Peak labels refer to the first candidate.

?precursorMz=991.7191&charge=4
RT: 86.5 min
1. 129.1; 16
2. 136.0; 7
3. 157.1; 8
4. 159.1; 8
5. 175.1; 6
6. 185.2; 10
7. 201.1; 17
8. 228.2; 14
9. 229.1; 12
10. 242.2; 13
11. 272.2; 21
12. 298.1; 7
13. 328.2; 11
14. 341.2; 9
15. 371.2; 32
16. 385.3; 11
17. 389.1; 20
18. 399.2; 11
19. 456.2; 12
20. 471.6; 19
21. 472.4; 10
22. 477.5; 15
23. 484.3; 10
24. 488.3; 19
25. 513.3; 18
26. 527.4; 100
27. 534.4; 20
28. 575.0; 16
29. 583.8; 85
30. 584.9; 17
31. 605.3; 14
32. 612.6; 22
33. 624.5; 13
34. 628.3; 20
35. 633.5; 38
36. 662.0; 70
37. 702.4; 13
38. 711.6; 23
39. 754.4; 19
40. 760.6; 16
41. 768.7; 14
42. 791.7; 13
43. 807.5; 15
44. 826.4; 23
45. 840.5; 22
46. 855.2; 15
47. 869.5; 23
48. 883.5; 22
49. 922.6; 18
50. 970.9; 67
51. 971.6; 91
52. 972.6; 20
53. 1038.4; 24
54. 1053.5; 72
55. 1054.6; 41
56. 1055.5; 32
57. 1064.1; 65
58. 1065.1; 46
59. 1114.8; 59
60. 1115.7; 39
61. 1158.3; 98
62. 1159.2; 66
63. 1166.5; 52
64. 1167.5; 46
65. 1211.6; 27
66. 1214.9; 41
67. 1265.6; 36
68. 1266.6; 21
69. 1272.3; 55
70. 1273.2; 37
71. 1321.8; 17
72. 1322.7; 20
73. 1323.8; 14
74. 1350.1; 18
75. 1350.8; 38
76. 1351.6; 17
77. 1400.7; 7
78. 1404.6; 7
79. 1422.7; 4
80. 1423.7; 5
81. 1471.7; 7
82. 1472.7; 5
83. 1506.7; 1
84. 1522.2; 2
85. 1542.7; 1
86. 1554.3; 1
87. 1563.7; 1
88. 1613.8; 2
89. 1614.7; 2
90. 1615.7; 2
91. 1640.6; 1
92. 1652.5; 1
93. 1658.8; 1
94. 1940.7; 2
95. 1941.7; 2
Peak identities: 754.4 is y6; 869.5 is y7 +D; 1055.5 is y8 +W; 1211.6 is y10 +GV; 1471.7 is y12 +EM; 1542.7 is y13 +A; 1613.8 is y14 +A; 807.5 is y14++; 922.6 is y16++ +MV; 1064.1 is y19++ +GEP; 1114.8 is y20++ +T; 1158.3 is y21++ +S; 1214.9 is y22++ +L; 1272.3 is y23++ +D; 1321.8 is y24++ +V; 1350.1 is y25++ +G; 228.2 is b2 +VQ; 1053.5 is b10; 527.4 is b10++; 1166.5 is b11 +L; 583.8 is b11++; 1265.6 is b12 +V; 633.5 is b12++; 1322.7 is b13 +G; 662.0 is b13++; 711.6 is b14++ +V; 768.7 is b15++ +D; 129.1 is y1-H2O; 1404.6 is b14-NH3; 136.0 is Y immonium; 159.1 is W immonium; 1054.6 is b10 M+1; 1167.5 is b11 M+1; 1266.6 is b12 M+1; 1323.8 is b13 M+1; 1472.7 is y12 M+1; 1614.7 is y14 M+1
Candidate: VQAEHSESGQLVGVDLSTGEPMVAAEMGVWDNYCVKK (confidence 99%)
Precursor error: -0.4 ppm
Explained intensity: 54%
Cleavages seen: 18 of 36
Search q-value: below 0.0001
Protein match: T-complex protein 1 subunit zeta (Cct6a, P80317)
Taxon: Mus musculus
Order not fixed by the main ion series: V1-Q2, A3-Q10, G19-P21, M22-V23, E26-M27, G28-V29, N32-K37

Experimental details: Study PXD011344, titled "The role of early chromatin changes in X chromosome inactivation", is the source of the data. The sample was taken from Mus musculus. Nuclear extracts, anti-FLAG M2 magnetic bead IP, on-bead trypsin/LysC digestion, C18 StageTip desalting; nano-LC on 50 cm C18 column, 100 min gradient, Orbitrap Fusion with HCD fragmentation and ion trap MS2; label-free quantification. Cleavage enzyme: trypsin. The measurements used Orbitrap Fusion as the mass spectrometer and HCD for fragmentation. Low-resolution MS/MS; allow 0.5 m/z on fragment masses.